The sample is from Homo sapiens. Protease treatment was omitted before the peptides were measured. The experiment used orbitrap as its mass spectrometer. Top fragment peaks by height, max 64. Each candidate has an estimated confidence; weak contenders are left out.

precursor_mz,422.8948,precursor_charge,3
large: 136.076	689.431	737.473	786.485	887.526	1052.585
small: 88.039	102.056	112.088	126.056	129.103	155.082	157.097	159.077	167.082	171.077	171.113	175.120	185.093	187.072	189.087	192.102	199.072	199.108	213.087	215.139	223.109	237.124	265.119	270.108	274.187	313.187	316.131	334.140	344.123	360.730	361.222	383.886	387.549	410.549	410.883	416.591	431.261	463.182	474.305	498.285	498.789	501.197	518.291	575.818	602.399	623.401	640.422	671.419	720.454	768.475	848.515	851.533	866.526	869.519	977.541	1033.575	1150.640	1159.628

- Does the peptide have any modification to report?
  None.

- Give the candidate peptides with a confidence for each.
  {"ESYTPSKISVR": "secure"}

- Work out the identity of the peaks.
  y1 175.120
y2 274.187
y3 361.222
y4 474.305
y5 602.399
y6 689.431
y7 786.485
y8 887.526
y6-H2O 671.419
y7-H2O 768.475
y8-H2O 869.519
y9-NH3 1033.575
b2-H2O 199.072
b4-H2O 463.182
a1 102.056
a2 189.087
PS-CO internal 157.097
PS-H2O internal 167.082
TP-CO internal 171.113
PS internal 185.093
TP internal 199.108
YT-CO internal 237.124
YT internal 265.119
PSK internal 313.187
Imm-R-NH3 112.088
Imm-Y 136.076

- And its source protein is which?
  Anaphase-promoting complex subunit 10 (ANAPC10, Q9UM13), residues 87 to 97.

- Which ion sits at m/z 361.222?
  m/z 361.222 corresponds to y3, i.e. the last 3 residues (SVR), charge 1+.